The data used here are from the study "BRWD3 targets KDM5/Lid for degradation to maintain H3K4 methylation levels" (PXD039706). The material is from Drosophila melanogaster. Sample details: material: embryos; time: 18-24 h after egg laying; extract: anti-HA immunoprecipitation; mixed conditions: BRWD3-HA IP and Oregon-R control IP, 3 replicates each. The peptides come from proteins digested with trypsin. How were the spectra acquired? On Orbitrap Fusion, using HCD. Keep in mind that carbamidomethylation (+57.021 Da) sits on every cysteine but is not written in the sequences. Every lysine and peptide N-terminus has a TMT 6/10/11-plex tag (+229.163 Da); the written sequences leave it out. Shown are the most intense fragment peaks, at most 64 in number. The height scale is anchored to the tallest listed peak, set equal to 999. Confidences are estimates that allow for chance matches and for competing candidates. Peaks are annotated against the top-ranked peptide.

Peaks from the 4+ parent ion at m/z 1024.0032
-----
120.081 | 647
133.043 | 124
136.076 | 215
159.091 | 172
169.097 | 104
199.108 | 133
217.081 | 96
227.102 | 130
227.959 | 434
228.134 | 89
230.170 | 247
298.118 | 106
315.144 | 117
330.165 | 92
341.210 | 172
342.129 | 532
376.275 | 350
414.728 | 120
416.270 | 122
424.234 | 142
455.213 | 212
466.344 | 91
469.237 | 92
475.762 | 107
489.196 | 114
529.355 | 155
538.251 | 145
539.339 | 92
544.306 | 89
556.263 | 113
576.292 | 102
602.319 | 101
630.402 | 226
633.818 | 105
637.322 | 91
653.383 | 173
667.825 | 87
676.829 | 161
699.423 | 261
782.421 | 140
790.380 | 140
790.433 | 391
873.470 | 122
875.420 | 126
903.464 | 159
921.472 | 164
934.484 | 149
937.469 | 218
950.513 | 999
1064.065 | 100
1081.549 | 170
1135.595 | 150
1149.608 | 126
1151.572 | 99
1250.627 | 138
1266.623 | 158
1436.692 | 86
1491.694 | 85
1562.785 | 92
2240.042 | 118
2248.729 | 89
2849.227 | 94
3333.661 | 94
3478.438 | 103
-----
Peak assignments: 376.275 (y1), 539.339 (y2), 653.383 (y3), 782.421 (y4), 950.513 (y6), 475.762 (y6++), 1135.595 (y8), 416.270 (b2), 529.355 (b3), 630.402 (b4), 790.433 (b5), 937.469 (b6), 1266.623 (b9), 873.470 (b6-CH4SO), 169.097 (internal PA), 199.108 (internal PE-CO), 217.081 (internal TD), 227.102 (internal PE), 315.144 (internal WQ), 330.165 (internal ITD), 342.129 (internal PED), 455.213 (internal PEDI), 489.196 (internal FPED), 556.263 (internal PEDIT), 120.081 (imm F), 133.043 (imm C(cam)), 136.076 (imm Y), 159.091 (imm W), 230.170 (tag ion)
Best hit: VSLTCM[+15.9949]ITDFFPEDITVEWQWNGQPAENYK
Certainty: fairly high
PTMs: oxidation on M6; Formula: C180[13C]8H276N40[15N]2O56S2; Monoisotopic mass: 4091.9691 Da; Mass error: +3.6 ppm; Explained intensity: 59%; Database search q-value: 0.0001; Order taken from the database: V1-S2, I7-D9, F10-N22, G23-Q24, P25-A26